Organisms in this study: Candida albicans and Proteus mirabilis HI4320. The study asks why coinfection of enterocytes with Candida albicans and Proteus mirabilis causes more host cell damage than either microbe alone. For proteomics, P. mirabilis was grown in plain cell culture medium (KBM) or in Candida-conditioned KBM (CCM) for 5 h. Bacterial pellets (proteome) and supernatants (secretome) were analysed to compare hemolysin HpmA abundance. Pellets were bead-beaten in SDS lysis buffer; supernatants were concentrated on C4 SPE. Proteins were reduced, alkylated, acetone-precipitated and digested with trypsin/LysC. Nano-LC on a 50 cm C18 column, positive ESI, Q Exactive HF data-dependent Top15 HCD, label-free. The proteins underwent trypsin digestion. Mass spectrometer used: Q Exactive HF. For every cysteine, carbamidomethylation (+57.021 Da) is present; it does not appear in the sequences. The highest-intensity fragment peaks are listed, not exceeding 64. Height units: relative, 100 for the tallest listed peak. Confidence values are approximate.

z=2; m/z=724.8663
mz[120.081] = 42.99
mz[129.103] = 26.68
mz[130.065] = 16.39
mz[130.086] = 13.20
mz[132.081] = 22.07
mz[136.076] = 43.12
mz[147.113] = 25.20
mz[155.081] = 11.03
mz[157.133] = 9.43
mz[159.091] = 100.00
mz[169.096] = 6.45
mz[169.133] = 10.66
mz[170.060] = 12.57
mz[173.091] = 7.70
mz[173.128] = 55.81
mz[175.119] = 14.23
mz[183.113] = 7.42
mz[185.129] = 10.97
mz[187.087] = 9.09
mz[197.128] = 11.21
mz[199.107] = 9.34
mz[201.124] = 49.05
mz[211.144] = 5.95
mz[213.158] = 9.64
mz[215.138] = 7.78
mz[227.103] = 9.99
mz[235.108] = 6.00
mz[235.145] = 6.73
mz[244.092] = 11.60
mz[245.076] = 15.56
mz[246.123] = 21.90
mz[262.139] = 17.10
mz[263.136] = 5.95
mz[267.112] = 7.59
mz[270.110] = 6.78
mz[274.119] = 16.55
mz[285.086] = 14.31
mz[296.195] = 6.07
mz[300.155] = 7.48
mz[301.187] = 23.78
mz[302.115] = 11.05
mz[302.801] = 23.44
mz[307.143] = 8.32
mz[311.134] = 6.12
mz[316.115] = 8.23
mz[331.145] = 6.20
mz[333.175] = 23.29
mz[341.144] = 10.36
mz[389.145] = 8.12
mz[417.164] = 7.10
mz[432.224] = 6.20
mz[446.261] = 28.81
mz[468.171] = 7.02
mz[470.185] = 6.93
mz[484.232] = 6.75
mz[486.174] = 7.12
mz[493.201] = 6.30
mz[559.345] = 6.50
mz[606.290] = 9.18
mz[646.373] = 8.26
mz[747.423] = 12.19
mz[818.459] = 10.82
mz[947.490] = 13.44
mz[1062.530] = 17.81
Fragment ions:
y1	147.113
y2	262.139
y3	333.175
y4	446.261
y5	559.345
y6	646.373
y7	747.423
y8	818.459
y9	947.490
y10	1062.530
b2	201.124
y1-H2O	129.103
y1-NH3	130.086
b2-H2O	183.113
a2	173.128
IAD internal	300.155
DEA internal	316.115
SWD internal	389.145
DEAT internal	417.164
immonium W	159.091
Sequences that fit:
- ISWDEATSIIADK	99%
Elemental formula: C64H101N15O23 | Theoretical neutral mass: 1447.7195 Da | Matched intensity: 46% | Cleavages seen: 11 of 12 | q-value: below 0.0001 | Organism: Proteus mirabilis | Observed mass: 1447.718 Da | Residues whose order the peaks leave open: I1-S2